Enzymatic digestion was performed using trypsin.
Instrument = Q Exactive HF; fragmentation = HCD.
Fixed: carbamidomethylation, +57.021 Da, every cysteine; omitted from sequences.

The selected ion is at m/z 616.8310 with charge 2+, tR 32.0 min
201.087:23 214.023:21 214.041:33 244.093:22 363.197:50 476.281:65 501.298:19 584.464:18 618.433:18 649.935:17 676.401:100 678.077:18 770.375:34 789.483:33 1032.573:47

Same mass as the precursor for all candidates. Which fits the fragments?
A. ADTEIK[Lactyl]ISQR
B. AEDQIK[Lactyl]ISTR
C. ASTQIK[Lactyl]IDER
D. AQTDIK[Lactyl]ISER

B. b and y ions matched to peaks: 0 for A, 6 for B, 0 for C and 0 for D.

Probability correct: 0.90
Annotation: y_3 363.197, y_4 476.281, y_5 676.401, y_6 789.483, y_8 1032.573, b_2 201.087, int(DQ) 244.093